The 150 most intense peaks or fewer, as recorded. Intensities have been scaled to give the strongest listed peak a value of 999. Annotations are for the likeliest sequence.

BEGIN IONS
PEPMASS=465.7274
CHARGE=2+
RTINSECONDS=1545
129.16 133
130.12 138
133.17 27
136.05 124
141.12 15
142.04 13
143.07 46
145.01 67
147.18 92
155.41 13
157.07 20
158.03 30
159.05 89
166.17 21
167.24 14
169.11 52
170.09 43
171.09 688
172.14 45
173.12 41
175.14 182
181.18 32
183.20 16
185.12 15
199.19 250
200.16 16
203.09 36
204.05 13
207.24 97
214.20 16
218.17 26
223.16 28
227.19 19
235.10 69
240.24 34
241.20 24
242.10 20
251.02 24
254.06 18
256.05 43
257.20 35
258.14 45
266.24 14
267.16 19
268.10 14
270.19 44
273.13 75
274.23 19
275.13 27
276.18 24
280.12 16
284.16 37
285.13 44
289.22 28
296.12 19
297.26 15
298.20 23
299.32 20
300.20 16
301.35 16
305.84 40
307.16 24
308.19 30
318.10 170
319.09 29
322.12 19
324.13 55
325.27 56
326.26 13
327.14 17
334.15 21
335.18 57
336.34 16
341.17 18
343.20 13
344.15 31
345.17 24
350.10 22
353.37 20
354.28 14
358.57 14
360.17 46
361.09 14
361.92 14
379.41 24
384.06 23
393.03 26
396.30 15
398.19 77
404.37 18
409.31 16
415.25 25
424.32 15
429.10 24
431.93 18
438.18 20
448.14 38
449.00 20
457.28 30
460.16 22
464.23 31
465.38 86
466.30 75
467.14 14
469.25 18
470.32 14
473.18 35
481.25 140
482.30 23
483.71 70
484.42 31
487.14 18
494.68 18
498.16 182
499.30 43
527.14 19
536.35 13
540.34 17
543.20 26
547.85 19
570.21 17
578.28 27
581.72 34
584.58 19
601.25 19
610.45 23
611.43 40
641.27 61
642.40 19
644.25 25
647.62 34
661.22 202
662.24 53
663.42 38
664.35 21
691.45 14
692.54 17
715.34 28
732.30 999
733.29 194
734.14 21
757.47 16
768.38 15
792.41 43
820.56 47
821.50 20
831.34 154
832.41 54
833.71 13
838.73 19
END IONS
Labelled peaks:
* 136.05 = Y immonium
* 157.07 = y1-H2O
* 171.09 = a2
* 175.14 = y1
* 181.18 = b2-H2O
* 199.19 = b2
* 270.19 = b3
* 318.10 = y2-NH3
* 335.18 = y2
* 415.25 = b4-H2O
* 481.25 = y3-NH3
* 482.30 = y3-NH3 isotope
* 498.16 = y3
* 499.30 = y3 isotope
* 578.28 = b5-H2O
* 644.25 = y4-NH3
* 661.22 = y4
* 662.24 = y4 isotope
* 732.30 = y5
* 733.29 = y5 isotope
* 831.34 = y6
* 832.41 = y6 isotope
Matches: {"VVAYYC(cam)R": "high"}
Mods: carbamidomethylation on C6
Precursor mass error: -2.9 ppm
Matched intensity: 48%
Cleavages seen: 6 of 6
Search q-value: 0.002
Source protein: Vacuolar protein sorting-associated protein VTA1 homolog (VTA1, Q9NP79)
Location: 33-39
Organism: Homo sapiens
Measured neutral mass: 929.440 Da
Peptide ends: one end was not made by the enzyme
Stretches of unproven order: none

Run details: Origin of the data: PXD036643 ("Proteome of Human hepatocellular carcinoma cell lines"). The sample comes from Homo sapiens. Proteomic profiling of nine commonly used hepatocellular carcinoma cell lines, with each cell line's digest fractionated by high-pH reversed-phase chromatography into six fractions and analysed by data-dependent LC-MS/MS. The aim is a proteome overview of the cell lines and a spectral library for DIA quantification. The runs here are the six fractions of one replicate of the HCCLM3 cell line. Digest: trypsin. Recorded with HCD fragmentation (instrument: Q Exactive HF). Fragment tolerance: 0.5 m/z.